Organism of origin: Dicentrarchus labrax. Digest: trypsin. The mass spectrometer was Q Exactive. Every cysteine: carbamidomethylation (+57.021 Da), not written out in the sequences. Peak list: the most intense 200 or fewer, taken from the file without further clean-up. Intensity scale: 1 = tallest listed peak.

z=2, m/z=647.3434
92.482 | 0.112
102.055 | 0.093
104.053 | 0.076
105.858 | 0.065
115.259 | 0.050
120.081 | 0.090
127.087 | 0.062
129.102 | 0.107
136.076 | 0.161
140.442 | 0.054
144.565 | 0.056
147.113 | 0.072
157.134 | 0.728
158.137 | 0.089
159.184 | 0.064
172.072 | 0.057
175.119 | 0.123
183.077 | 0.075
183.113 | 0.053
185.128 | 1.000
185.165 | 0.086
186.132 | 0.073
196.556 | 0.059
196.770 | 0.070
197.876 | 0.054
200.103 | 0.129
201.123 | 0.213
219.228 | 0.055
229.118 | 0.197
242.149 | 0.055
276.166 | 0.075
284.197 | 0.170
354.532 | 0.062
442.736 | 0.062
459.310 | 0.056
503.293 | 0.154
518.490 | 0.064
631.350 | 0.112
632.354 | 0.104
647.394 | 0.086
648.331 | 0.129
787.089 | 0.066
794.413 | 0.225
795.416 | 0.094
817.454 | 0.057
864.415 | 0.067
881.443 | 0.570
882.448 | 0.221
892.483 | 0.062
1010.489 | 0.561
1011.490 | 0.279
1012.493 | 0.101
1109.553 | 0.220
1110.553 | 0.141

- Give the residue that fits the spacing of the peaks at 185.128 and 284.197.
  The gap amounts to 99.069; the matching residue is valine (V) at residue mass 99.068.

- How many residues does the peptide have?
  Residue count: 11.

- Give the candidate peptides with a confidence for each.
    ALVESYQNLTR, probability 0.99

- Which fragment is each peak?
  102.055 [immonium E], 136.076 [immonium Y], 157.134 [a2], 158.137 [a2 M+1], 175.119 [y1], 185.128 [b2], 186.132 [b2 M+1], 201.123 [VE-CO internal], 229.118 [VE internal], 276.166 [y2], 284.197 [b3], 503.293 [y4], 631.350 [y5], 794.413 [y6], 795.416 [y6 M+1], 864.415 [y7-NH3], 881.443 [y7], 882.448 [y7 M+1], 1010.489 [y8], 1011.490 [y8 M+1], 1012.493 [y8 M+2], 1109.553 [y9], 1110.553 [y9 M+1]

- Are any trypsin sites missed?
  No site was missed.